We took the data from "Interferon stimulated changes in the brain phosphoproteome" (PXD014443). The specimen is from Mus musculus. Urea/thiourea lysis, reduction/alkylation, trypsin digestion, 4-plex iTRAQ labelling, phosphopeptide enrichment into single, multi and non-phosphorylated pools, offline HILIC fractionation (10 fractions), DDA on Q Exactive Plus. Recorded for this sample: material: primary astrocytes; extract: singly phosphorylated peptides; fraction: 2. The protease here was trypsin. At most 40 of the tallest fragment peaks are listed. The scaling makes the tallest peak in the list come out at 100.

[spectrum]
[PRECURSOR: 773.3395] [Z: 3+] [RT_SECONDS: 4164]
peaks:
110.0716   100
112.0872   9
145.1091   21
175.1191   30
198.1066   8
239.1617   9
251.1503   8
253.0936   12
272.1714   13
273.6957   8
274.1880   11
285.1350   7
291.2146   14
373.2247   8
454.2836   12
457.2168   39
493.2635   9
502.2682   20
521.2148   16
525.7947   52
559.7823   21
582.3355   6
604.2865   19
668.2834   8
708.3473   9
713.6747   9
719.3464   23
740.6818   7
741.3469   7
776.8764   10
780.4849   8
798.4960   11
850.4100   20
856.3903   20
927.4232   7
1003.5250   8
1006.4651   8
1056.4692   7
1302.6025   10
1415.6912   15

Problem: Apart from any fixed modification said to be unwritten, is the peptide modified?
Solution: Yes, it has an iTRAQ 4-plex tag on the N-terminus, oxidation on M1, phosphorylation on S7 and an iTRAQ 4-plex tag on K12.

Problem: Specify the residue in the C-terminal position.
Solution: It is arginine (R).

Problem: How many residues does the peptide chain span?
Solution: The peptide has 16 residues.

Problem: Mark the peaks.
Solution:
- y1, 175.1191
- y2, 272.1714
- y5++, 373.2247
- y7, 1003.5250
- y7++, 502.2682
- y8++, 559.7823
- b3, 521.2148
- b4, 668.2834
- y7-H2O++, 493.2635
- y10-H3PO4, 1302.6025
- y11-H3PO4, 1415.6912
- y11-H3PO4++, 708.3473
- y12-H3PO4++, 776.8764
- y13-H3PO4++, 850.4100
- b3-CH4SO, 457.2168
- b4-CH4SO, 604.2865
- b5-CH4SO, 741.3469
- parent-H3PO4+++, 740.6818
- internal HI, 251.1503
- internal FH, 285.1350
- imm H, 110.0716
- imm R-NH3, 112.0872
- tag ion, 145.1091

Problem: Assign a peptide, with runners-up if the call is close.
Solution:
- [iTRAQ4plex]-M[Oxidation]NDFHIS[Phospho]DDEEK[iTRAQ4plex]NSPR (prob. 99%)

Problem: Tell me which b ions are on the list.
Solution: b3 and b4.

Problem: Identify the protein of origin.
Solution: Microtubule-associated protein 9 (Map9, Q3TRR0), residues 73 to 88.

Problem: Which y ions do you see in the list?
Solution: y1, y2, y5, y7 and y8.

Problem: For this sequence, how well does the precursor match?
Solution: The expected m/z is 773.3381, making the error +1.8 ppm.